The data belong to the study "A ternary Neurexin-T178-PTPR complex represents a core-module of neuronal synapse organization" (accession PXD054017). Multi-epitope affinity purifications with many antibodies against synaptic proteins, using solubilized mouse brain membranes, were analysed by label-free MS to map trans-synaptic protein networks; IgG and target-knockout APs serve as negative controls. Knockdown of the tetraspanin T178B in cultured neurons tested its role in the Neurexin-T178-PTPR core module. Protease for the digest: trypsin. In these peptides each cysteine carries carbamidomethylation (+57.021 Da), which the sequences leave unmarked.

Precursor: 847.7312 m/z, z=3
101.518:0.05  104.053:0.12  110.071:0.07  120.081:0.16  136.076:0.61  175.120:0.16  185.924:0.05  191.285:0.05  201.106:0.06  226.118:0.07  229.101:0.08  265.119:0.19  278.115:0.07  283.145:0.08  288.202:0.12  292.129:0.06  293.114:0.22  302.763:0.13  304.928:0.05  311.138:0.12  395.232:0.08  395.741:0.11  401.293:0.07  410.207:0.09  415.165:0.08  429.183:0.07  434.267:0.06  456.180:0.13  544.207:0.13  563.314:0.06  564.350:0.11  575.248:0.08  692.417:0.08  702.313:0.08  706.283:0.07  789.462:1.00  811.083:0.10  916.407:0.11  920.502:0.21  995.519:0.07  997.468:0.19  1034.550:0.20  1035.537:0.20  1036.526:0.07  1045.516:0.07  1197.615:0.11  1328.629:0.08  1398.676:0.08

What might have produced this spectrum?
YQ[+0.9840]YFVVDPMAEYNMPQYILR
Confidence: 98%

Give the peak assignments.
M immonium 104.053, F immonium 120.081, Y immonium 136.076, y1 175.120, int(PM-28) 201.106, int(PQ) 226.118, int(PM) 229.101, a2 265.119, int(YN) 278.115, int(YF-28) 283.145, y2 288.202, int(QY) 292.129, b2 293.114, int(YF) 311.138, y6(2+) 395.232, y3 401.293, int(YFV) 410.207, int(DPMA) 415.165, int(PMAE) 429.183, b3 456.180, y4 564.350, y5 692.417, b5 702.313, int(PMAEYN) 706.283, y6 789.462, b7 916.407, y7 920.502, y8 1034.550, y9 1197.615

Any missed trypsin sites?
None.

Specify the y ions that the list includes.
y1, y2, y3, y4, y5, y6, y7, y8 and y9.